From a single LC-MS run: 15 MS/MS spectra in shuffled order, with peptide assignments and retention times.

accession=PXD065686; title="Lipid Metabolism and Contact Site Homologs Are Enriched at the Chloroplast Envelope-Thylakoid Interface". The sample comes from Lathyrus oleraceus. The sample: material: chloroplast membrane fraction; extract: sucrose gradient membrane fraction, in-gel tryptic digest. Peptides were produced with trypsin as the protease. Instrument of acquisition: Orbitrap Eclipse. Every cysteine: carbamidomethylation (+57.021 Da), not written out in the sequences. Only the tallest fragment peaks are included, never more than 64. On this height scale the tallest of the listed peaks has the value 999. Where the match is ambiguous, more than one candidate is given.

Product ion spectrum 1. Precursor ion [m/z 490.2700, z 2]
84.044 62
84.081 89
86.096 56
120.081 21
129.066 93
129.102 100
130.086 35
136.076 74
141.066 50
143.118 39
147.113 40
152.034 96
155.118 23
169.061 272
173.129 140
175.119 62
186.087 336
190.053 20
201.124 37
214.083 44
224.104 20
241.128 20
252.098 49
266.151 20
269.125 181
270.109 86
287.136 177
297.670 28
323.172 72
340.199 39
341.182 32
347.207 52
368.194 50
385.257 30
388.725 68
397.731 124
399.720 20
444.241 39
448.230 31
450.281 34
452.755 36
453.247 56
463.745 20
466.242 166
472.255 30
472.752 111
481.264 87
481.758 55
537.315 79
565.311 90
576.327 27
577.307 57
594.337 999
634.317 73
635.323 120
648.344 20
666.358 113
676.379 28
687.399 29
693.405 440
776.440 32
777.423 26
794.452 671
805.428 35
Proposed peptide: GQTVGSFRK - 0.99
Identified fragments: 84.044 imm(Q-NH3), 84.081 imm(K-NH3), 120.081 imm(F), 129.102 y1-H2O, 130.086 y1-NH3, 147.113 y1, 169.061 b2-NH3, 173.129 internal TV-CO, 186.087 b2, 201.124 internal TV, 269.125 b3-H2O, 270.109 b3-NH3, 287.136 b3, 297.670 y5^2, 347.207 y6^2, 368.194 b4-H2O, 388.725 y7-H2O^2, 397.731 y7^2, 448.230 internal GSFR, 450.281 y3, 452.755 y8-H2O^2, 453.247 y8-NH3^2, 481.264 precursor-H2O^2, 481.758 precursor-NH3^2, 537.315 y4, 576.327 y5-H2O, 577.307 y5-NH3, 594.337 y5, 676.379 y6-NH3, 693.405 y6, 776.440 y7-H2O, 777.423 y7-NH3, 794.452 y7
Eluted at 13.7 min

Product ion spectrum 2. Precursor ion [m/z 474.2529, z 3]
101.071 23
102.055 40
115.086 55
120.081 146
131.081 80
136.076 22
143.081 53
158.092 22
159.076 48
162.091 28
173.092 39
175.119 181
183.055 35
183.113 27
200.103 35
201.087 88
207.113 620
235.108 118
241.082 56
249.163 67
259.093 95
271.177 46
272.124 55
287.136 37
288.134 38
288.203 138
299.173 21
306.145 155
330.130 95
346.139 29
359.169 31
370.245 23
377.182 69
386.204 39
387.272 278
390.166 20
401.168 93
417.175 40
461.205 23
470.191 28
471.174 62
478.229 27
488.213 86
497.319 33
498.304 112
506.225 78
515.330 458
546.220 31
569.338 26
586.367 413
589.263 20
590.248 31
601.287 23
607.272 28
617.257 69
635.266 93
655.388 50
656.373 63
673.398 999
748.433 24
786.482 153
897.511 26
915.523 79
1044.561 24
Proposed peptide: SFAAEEISAQVLR - 0.99
Identified fragments: 101.071 imm(Q), 102.055 imm(E), 115.086 internal AA-CO, 120.081 imm(F), 131.081 internal SA-CO, 143.081 internal AA, 158.092 y1-NH3, 159.076 internal SA, 173.092 internal AE-CO, 175.119 y1, 200.103 internal AQ, 201.087 internal AE, 207.113 a2, 235.108 b2, 241.082 internal EE-H2O, 259.093 internal EE, 271.177 y2-NH3, 272.124 internal AAE, 287.136 internal SAQ, 288.134 b3-H2O, 288.203 y2, 299.173 internal AQV, 306.145 b3, 330.130 internal AEE, 359.169 b4-H2O, 370.245 y3-NH3, 377.182 b4, 386.204 internal SAQV, 387.272 y3, 401.168 internal AAEE, 478.229 a5, 488.213 b5-H2O, 497.319 y4-H2O, 498.304 y4-NH3, 506.225 b5, 515.330 y4, 569.338 y5-NH3, 586.367 y5, 607.272 a6, 617.257 b6-H2O, 635.266 b6, 655.388 y6-H2O, 656.373 y6-NH3, 673.398 y6, 786.482 y7, 897.511 y8-H2O, 915.523 y8, 1044.561 y9
Eluted at 76.7 min

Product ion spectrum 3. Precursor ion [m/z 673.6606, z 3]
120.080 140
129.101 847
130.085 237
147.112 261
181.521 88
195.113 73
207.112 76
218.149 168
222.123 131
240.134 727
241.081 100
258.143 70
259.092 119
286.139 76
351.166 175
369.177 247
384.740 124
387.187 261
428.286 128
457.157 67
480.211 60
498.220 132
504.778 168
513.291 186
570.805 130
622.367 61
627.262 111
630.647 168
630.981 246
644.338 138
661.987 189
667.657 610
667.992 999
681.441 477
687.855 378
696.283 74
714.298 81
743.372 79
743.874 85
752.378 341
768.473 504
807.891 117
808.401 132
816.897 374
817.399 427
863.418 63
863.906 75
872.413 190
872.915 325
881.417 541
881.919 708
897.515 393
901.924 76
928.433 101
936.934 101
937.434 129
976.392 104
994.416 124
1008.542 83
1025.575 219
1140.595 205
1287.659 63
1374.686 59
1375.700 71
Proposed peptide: EKEEESFDQESPRPIAK - 0.99
Identified fragments: 120.080 imm(F), 129.101 y1-H2O, 130.085 y1-NH3, 147.112 y1, 218.149 y2, 240.134 b2-H2O, 241.081 internal EE-H2O, 258.143 b2, 259.092 internal EE, 369.177 b3-H2O, 384.740 y7^2, 387.187 b3, 428.286 y4, 498.220 b4-H2O, 504.778 y9-NH3^2, 513.291 y9^2, 570.805 y10^2, 627.262 b5-H2O, 630.647 y16^3, 630.981 y16^3 isotope, 644.338 y11^2, 667.657 precursor-H2O^3, 667.992 precursor-H2O^3 isotope, 681.441 y6, 687.855 y12^2, 714.298 b6-H2O, 743.372 y13-H2O^2, 743.874 y13-H2O^2 isotope, 752.378 y13^2, 768.473 y7, 807.891 y14-H2O^2, 816.897 y14^2, 817.399 y14^2 isotope, 872.413 y15-H2O^2, 872.915 y15-H2O^2 isotope, 881.417 y15^2, 881.919 y15^2 isotope, 897.515 y8, 936.934 b16^2, 937.434 b16^2 isotope, 976.392 b8-H2O, 1008.542 y9-NH3, 1025.575 y9, 1140.595 y10, 1287.659 y11
Eluted at 27.7 min

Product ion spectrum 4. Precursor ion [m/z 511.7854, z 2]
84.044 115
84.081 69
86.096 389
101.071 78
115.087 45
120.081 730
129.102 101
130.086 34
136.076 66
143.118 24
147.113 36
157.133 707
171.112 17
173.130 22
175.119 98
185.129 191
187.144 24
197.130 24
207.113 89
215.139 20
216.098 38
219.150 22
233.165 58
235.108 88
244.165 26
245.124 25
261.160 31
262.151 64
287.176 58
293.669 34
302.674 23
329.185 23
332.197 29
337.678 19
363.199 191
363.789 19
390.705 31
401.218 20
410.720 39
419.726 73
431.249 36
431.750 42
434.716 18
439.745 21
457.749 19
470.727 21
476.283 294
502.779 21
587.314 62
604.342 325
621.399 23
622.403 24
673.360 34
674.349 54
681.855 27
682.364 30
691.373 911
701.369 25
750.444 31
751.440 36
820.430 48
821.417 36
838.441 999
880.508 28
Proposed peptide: ALFSQITSR - 0.99
Identified fragments: 84.044 imm(Q-NH3), 86.096 imm(L/I), 101.071 imm(Q), 120.081 imm(F), 157.133 a2, 175.119 y1, 185.129 b2, 187.144 internal IT-CO, 197.130 internal IT-H2O, 207.113 internal FS-CO, 215.139 internal IT, 216.098 internal SQ, 233.165 internal LF-CO, 235.108 internal FS, 245.124 y2-NH3, 261.160 internal LF, 262.151 y2, 293.669 y5-H2O^2, 302.674 y5^2, 329.185 internal SQI, 332.197 b3, 337.678 y6-NH3^2, 363.199 y3, 401.218 b4-H2O, 410.720 y7-H2O^2, 419.726 y7^2, 476.283 y4, 502.779 precursor-H2O^2, 587.314 y5-NH3, 604.342 y5, 673.360 y6-H2O, 674.349 y6-NH3, 691.373 y6, 820.430 y7-H2O, 821.417 y7-NH3, 838.441 y7
Eluted at 54.5 min

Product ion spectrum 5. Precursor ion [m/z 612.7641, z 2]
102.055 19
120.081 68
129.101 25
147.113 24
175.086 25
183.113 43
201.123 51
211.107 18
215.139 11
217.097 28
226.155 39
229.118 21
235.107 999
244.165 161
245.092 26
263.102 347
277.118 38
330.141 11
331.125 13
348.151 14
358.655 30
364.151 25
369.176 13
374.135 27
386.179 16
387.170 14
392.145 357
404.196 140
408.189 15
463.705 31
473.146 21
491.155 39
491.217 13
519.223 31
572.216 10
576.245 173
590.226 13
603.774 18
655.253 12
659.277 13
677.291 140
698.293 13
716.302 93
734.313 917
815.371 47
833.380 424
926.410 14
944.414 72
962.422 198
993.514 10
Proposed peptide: DFEVGTGDCPK - 0.99
Identified fragments: 102.055 imm(E), 120.081 imm(F), 129.101 y1-H2O, 147.113 y1, 201.123 internal EV-CO, 211.107 internal EV-H2O, 226.155 y2-H2O, 229.118 internal EV, 235.107 a2, 244.165 y2, 245.092 b2-H2O, 263.102 b2, 277.118 internal FE, 330.141 y6-H2O^2, 331.125 internal GTGD, 358.655 y7-H2O^2, 364.151 a3, 374.135 b3-H2O, 387.170 y3-NH3, 392.145 b3, 404.196 y3, 408.189 y8-H2O^2, 491.217 b4, 519.223 y4, 576.245 y5, 659.277 y6-H2O, 677.291 y6, 716.302 y7-H2O, 734.313 y7, 815.371 y8-H2O, 833.380 y8, 944.414 y9-H2O, 962.422 y9
Eluted at 38.0 min

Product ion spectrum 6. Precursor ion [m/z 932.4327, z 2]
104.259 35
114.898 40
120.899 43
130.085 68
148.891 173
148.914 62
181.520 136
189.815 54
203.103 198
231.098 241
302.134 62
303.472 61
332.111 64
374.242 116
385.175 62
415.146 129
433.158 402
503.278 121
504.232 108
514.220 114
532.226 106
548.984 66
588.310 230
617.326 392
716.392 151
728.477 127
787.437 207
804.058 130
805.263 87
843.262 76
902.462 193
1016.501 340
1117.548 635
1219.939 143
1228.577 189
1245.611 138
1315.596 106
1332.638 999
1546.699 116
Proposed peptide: TESDVSQTNDAVNEQVK - 0.99
Identified fragments: 130.085 y1-NH3, 203.103 a2, 231.098 b2, 302.134 internal SDV, 332.111 internal ESD, 374.242 y3, 415.146 b4-H2O, 433.158 b4, 503.278 y4, 504.232 a5, 514.220 b5-H2O, 532.226 b5, 617.326 y5, 716.392 y6, 787.437 y7, 902.462 y8, 1016.501 y9, 1117.548 y10, 1228.577 y11-NH3, 1245.611 y11, 1332.638 y12
Eluted at 28.5 min

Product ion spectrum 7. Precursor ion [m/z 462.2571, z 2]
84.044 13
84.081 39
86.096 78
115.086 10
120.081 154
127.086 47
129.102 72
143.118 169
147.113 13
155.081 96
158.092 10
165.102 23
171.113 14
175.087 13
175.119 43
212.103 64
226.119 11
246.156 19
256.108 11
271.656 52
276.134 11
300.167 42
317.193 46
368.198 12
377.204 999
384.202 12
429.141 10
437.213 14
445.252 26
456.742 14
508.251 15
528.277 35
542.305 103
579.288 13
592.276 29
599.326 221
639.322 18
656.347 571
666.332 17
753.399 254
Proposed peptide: GLPGGPQAAR - 0.99
Identified fragments: 84.044 imm(Q-NH3), 86.096 imm(L/I), 127.086 internal PG-CO, 143.118 a2, 155.081 internal PG, 158.092 y1-NH3, 171.113 b2, 175.119 y1, 212.103 internal PGG, 226.119 internal PQ, 246.156 y2, 271.656 y5^2, 300.167 y6^2, 317.193 y3, 377.204 y8^2, 437.213 internal PGGPQ, 445.252 y4, 508.251 internal PGGPQA, 542.305 y5, 599.326 y6, 639.322 y7-NH3, 656.347 y7, 753.399 y8
Eluted at 18.8 min

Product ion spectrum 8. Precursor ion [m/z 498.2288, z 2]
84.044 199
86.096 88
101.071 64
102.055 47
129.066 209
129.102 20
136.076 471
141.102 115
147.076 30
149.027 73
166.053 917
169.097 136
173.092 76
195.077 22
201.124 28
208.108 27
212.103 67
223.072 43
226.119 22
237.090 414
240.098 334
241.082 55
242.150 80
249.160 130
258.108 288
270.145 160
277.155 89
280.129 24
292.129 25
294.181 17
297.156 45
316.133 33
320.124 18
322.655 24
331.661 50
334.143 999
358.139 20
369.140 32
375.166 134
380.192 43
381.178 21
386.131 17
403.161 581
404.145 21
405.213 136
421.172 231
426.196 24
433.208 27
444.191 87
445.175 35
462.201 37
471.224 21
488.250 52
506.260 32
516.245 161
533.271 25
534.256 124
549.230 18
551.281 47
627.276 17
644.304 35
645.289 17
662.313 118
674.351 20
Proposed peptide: EQYLQPAM(ox) - 0.99
Identified fragments: 84.044 imm(E-H2O), 86.096 imm(L/I), 101.071 imm(Q), 102.055 a1, 136.076 imm(Y), 141.102 internal PA-CO, 166.053 y1, 169.097 internal PA, 173.092 y2-CH4SO, 226.119 internal QP, 237.090 y2, 240.098 b2-H2O, 241.082 b2-NH3, 242.150 internal LQ, 249.160 internal YL-CO, 258.108 b2, 270.145 y3-CH4SO, 277.155 internal YL, 292.129 internal QY, 297.156 internal QPA, 316.133 y3-H2O, 334.143 y3, 403.161 b3-H2O, 404.145 b3-NH3, 405.213 internal QYL, 421.172 b3, 444.191 y4-H2O, 445.175 y4-NH3, 462.201 y4, 506.260 a4, 516.245 b4-H2O, 533.271 internal QYLQ, 534.256 b4, 644.304 b5-H2O, 645.289 b5-NH3, 662.313 b5, 674.351 y6-CH4SO
Eluted at 36.8 min

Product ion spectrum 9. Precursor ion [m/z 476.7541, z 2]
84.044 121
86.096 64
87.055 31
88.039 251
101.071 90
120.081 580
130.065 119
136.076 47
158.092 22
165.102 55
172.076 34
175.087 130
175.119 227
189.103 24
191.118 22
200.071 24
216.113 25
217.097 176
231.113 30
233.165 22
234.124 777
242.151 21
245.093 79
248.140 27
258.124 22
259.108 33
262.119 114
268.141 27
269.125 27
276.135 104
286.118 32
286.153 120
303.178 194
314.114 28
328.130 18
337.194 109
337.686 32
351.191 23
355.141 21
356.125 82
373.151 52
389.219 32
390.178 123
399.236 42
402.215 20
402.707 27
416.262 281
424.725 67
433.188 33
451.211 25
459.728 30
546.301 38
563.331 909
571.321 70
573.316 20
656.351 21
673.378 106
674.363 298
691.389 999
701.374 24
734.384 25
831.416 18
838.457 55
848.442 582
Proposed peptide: NFQFIQR - 0.99
Identified fragments: 84.044 imm(Q-NH3), 86.096 imm(L/I), 87.055 a1, 101.071 imm(Q), 120.081 imm(F), 158.092 y1-NH3, 175.119 y1, 234.124 a2, 242.151 internal IQ, 245.093 b2-NH3, 248.140 internal FQ-CO, 262.119 b2, 276.135 internal FQ, 286.153 y2-NH3, 303.178 y2, 337.686 y5-NH3^2, 373.151 b3-NH3, 389.219 internal QFI, 390.178 b3, 399.236 y3-NH3, 416.262 y3, 546.301 y4-NH3, 563.331 y4, 674.363 y5-NH3, 691.389 y5, 838.457 y6
Eluted at 49.4 min

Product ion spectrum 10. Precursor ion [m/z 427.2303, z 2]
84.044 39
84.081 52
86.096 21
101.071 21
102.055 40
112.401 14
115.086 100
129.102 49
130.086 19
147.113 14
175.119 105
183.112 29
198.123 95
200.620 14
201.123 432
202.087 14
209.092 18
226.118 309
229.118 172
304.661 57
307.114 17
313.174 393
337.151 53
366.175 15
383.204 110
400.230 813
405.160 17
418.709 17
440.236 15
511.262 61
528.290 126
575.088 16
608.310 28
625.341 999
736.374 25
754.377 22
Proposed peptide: VEPQPQR - 0.99
Identified fragments: 84.044 imm(E-H2O), 101.071 imm(Q), 102.055 imm(E), 175.119 y1, 198.123 internal PQ-CO, 201.123 a2, 226.118 internal PQ, 229.118 b2, 304.661 y5-NH3^2, 313.174 y5^2, 383.204 y3-NH3, 400.230 y3, 511.262 y4-NH3, 528.290 y4, 608.310 y5-NH3, 625.341 y5, 736.374 y6-H2O, 754.377 y6
Eluted at 11.7 min

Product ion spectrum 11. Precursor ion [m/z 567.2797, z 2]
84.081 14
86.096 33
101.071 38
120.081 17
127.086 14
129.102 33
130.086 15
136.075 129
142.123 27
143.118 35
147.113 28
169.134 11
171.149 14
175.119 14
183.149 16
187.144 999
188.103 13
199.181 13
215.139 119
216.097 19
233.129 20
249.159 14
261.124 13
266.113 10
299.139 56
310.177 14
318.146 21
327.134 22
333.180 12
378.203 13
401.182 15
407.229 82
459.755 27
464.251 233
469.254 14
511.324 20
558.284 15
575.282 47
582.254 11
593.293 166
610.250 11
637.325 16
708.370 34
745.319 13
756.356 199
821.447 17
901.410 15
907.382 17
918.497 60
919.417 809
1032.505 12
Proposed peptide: TIYYEGPYK - 0.99
Identified fragments: 84.081 imm(K-NH3), 86.096 imm(L/I), 129.102 y1-H2O, 130.086 y1-NH3, 136.075 imm(Y), 147.113 y1, 187.144 a2, 215.139 b2, 233.129 internal PY-CO, 261.124 internal PY, 299.139 internal YY-CO, 310.177 y2, 318.146 internal GPY, 327.134 internal YY, 378.203 b3, 407.229 y3, 464.251 y4, 575.282 y5-H2O, 593.293 y5, 756.356 y6, 901.410 y7-H2O, 919.417 y7, 1032.505 y8
Eluted at 42.5 min

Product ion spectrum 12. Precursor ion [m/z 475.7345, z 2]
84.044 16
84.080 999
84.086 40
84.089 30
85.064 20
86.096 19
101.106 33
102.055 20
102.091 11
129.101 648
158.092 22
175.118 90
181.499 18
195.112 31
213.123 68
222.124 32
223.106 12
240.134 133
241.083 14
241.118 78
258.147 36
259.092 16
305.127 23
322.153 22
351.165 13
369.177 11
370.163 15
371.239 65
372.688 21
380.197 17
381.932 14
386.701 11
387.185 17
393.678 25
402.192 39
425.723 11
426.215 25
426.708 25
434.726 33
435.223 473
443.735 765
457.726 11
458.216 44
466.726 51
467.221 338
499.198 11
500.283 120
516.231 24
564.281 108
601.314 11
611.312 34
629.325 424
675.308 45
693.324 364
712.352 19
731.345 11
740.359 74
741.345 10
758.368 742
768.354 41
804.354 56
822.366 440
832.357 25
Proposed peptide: KEEELM(ox)R - 0.99
Identified fragments: 84.044 imm(E-H2O), 84.080 imm(K-NH3), 86.096 imm(L/I), 101.106 a1, 102.055 imm(E), 158.092 y1-NH3, 175.118 y1, 240.134 b2-H2O, 241.118 b2-NH3, 258.147 b2, 305.127 y2-NH3, 322.153 y2, 369.177 b3-H2O, 370.163 b3-NH3, 371.239 y3-CH4SO, 387.185 b3, 443.735 precursor-CH4SO^2, 466.726 precursor-H2O^2, 467.221 precursor-NH3^2, 499.198 b4-NH3, 500.283 y4-CH4SO, 516.231 b4, 564.281 y4, 611.312 b5-H2O, 629.325 b5, 675.308 y5-H2O, 693.324 y5, 712.352 b6-CH4SO, 758.368 y6-CH4SO, 804.354 y6-H2O, 822.366 y6
Eluted at 11.8 min

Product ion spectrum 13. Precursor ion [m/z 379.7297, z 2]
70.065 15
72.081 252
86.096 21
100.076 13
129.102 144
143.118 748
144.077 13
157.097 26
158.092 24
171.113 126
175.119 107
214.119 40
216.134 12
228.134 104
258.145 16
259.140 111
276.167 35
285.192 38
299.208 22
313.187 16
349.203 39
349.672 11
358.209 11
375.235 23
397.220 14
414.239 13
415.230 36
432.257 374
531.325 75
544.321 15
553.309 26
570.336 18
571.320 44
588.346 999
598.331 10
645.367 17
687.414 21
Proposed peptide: AVGVGVTR - 0.99
Identified fragments: 72.081 imm(V), 129.102 internal VG-CO, 143.118 a2, 157.097 internal VG, 158.092 y1-NH3, 171.113 b2, 175.119 y1, 214.119 internal GVG, 228.134 b3, 258.145 internal GVT, 259.140 y2-NH3, 276.167 y2, 313.187 internal VGVG, 358.209 y3-NH3, 375.235 y3, 415.230 y4-NH3, 432.257 y4, 531.325 y5, 570.336 y6-H2O, 571.320 y6-NH3, 588.346 y6, 687.414 y7
Eluted at 16.9 min

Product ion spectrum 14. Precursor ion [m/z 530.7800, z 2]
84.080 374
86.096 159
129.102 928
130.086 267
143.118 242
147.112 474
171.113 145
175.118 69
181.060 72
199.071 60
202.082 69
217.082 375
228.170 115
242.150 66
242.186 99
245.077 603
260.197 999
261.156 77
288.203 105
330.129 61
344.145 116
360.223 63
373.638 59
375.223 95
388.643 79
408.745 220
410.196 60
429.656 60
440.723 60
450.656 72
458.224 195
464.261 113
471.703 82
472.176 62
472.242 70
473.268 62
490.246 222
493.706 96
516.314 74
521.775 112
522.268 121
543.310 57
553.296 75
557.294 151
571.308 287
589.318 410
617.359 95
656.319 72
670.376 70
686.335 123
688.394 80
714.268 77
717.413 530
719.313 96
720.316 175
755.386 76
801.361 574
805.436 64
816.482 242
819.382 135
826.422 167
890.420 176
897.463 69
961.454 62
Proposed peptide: DEVKVDDLK - 0.99
Identified fragments: 84.080 imm(K-NH3), 86.096 imm(L/I), 129.102 y1-H2O, 130.086 y1-NH3, 147.112 y1, 217.082 a2, 228.170 internal VK, 242.186 y2-H2O, 245.077 b2, 260.197 y2, 330.129 internal VDD, 344.145 b3, 375.223 y3, 408.745 y7^2, 458.224 internal KVDD, 464.261 y8-H2O^2, 472.242 b4, 473.268 y8^2, 490.246 y4, 521.775 precursor-H2O^2, 522.268 precursor-NH3^2, 543.310 a5, 553.296 b5-H2O, 571.308 b5, 589.318 y5, 686.335 b6, 717.413 y6, 801.361 b7, 816.482 y7
Eluted at 25.0 min

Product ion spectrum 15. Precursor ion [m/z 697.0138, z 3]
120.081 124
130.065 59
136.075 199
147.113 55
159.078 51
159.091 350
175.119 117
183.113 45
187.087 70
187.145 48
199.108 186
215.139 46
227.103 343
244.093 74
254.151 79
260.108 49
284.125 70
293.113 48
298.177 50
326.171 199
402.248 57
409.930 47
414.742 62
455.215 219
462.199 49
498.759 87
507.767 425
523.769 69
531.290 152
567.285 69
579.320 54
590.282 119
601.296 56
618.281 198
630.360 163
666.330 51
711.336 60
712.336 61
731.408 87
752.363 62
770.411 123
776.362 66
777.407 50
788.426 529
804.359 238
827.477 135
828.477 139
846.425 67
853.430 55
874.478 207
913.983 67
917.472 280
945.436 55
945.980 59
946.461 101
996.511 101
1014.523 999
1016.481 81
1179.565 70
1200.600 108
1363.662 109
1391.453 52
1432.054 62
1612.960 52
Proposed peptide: ASIPEVEYWPEGTVEQVR - 0.99
Identified fragments: 136.075 imm(Y), 159.078 b2, 159.091 imm(W), 175.119 y1, 199.108 internal PE-CO, 227.103 internal PE, 254.151 b3-H2O, 284.125 internal PEG, 293.113 internal EY, 298.177 internal SIP, 326.171 internal PEV, 402.248 y3, 455.215 internal PEVE, 498.759 y9-H2O^2, 507.767 y9^2, 531.290 y4, 579.320 b6-H2O, 618.281 internal PEVEY, 630.360 y5, 731.408 y6, 770.411 y7-H2O, 788.426 y7, 804.359 internal PEVEYW, 917.472 y8, 996.511 y9-H2O, 1014.523 y9, 1200.600 y10, 1363.662 y11
Eluted at 85.2 min